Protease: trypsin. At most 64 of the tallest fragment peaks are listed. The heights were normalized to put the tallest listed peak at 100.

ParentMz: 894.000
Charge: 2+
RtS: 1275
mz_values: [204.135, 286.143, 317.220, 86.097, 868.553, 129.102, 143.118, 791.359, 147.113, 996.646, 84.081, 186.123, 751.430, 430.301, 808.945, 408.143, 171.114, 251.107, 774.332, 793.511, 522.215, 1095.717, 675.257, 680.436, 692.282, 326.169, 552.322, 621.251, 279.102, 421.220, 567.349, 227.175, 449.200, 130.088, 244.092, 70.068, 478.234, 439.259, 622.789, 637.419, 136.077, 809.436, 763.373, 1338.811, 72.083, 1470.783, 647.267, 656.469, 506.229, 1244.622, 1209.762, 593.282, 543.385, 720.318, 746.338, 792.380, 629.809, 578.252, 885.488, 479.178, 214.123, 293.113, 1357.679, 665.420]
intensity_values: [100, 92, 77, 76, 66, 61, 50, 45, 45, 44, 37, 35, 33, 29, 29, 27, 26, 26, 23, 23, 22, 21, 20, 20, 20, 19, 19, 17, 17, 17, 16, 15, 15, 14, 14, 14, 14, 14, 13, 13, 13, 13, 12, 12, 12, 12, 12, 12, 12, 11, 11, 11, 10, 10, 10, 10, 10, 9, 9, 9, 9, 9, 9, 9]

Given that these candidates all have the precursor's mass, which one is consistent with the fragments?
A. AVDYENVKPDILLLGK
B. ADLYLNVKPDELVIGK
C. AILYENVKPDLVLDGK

Answer: A, AVDYENVKPDILLLGK. b and y ion matches: 22 for A, 5 for B and 2 for C.

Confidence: 0.99
Fragment ions: 70.068 immonium P, 72.083 immonium V, 84.081 immonium K-NH3, 86.097 immonium L/I, 129.102 y1-H2O, 130.088 y1-NH3, 136.077 immonium Y, 143.118 a2, 147.113 y1, 171.114 b2, 186.123 y2-H2O, 204.135 y2, 214.123 NV internal, 227.175 IL internal, 244.092 EN internal, 251.107 DY-CO internal, 279.102 DY internal, 286.143 b3, 293.113 YE internal, 317.220 y3, 326.169 PDI internal, 408.143 DYE internal, 430.301 y4, 439.259 PDIL internal, 449.200 b4, 506.229 YENV internal, 543.385 y5, 578.252 b5, 656.469 y6, 665.420 PDILLL internal, 675.257 b6-NH3, 692.282 b6, 751.430 y13++, 763.373 a7, 774.332 b7-NH3, 791.359 b7, 808.945 y14++, 809.436 y14++ iso1, 868.553 y8, 885.488 precursor-NH3++, 996.646 y9, 1095.717 y10, 1209.762 y11, 1244.622 b11, 1338.811 y12, 1357.679 b12, 1470.783 b13